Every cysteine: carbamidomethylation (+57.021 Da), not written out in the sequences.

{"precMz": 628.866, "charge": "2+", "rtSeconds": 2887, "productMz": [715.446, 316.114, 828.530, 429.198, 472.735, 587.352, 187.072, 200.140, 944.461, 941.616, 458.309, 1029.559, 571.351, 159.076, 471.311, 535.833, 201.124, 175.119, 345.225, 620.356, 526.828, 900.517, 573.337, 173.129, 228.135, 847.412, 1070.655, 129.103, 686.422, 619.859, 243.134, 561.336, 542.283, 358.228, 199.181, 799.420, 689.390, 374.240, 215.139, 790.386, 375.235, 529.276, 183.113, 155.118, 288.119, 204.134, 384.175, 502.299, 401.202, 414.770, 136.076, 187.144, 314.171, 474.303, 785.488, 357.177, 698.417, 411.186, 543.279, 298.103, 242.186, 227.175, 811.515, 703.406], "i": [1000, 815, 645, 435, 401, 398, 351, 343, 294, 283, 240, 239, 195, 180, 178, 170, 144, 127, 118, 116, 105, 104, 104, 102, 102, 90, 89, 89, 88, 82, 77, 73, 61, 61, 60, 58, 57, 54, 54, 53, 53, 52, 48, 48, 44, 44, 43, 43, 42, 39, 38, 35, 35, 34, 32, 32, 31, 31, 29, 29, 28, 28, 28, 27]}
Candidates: {"DAQ(deam)LIKELGLR": "99%"}
Calculated monoisotopic mass: 1255.7136 Da | Matched intensity: 68% | Bonds covered: 9 of 10 | Protein: Persulfide dioxygenase ETHE1, mitochondrial (ETHE1, O95571) | Residues: 61-71 | Precursor neutral mass: 1255.717 Da
Peak annotations: 159.076 a2+ | 175.119 y1+ | 187.072 b2+ | 199.181 internal-LI-CO | 215.139 internal-Q(deam)L-CO | 227.175 internal-LI | 242.186 internal-IK | 243.134 internal-Q(deam)L | 288.119 a3+ | 298.103 b3-H2O+ | 314.171 internal-AQ(deam)L | 316.114 b3+ | 345.225 y3+ | 358.228 y6++ | 401.202 a4+ | 411.186 b4-H2O+ | 414.770 y7++ | 429.198 b4+ | 458.309 y4+ | 471.311 y8++ | 526.828 y9-H2O++ | 535.833 y9++ | 542.283 b5+ | 571.351 y10++ | 587.352 y5+ | 619.859 parent-H2O++ | 620.356 parent-NH3++ | 698.417 y6-NH3+ | 715.446 y6+ | 799.420 b7+ | 828.530 y7+ | 941.616 y8+ | 1070.655 y9+

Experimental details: The sample under study is from Homo sapiens. Digestion protease: trypsin. Fragmented using HCD.